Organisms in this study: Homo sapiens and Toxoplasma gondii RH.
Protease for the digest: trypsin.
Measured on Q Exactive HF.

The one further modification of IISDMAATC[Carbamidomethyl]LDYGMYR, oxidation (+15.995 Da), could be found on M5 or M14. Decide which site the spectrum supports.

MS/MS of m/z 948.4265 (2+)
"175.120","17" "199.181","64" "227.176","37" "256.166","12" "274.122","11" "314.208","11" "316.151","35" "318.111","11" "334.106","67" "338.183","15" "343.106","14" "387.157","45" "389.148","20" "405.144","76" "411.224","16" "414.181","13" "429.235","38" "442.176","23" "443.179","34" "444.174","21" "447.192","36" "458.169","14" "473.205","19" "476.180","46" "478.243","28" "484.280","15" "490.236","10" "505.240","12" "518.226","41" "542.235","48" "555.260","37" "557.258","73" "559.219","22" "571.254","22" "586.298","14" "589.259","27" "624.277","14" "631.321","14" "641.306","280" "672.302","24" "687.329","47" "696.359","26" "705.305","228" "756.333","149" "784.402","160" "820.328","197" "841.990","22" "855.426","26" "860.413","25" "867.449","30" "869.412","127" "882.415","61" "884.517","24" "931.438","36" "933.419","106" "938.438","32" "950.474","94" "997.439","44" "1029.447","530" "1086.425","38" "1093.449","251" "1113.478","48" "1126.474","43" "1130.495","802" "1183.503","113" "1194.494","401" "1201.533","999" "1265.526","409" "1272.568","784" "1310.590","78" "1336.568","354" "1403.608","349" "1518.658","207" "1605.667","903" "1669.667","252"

Site assignment: M14 (IISDMAATC[Carbamidomethyl]LDYGM[Oxidation]YR). A fit to y9 at 1194.494, y10 at 1265.526 and y11 at 1336.568 is obtained with M14 and not with M5.

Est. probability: 0.99
Interpreted peaks:
mz,ion
175.120,y1
338.183,y2
542.235,y4
705.305,y5
820.328,y6
933.419,y7
1093.449,y8
1194.494,y9
1265.526,y10
1336.568,y11
1669.667,y14
227.176,b2
314.208,b3
429.235,b4
631.321,b6
478.243,y4-CH4SO
641.306,y5-CH4SO
756.333,y6-CH4SO
869.412,y7-CH4SO
1029.447,y8-CH4SO
1130.495,y9-CH4SO
1201.533,y10-CH4SO
1272.568,y11-CH4SO
1403.608,y12-CH4SO
1605.667,y14-CH4SO
411.224,b4-H2O
199.181,a2
274.122,internal MAA
316.151,internal ISD
318.111,internal DMA
334.106,internal SDM
389.148,internal C[Carbamidomethyl]LD
405.144,internal SDMA
447.192,internal ISDM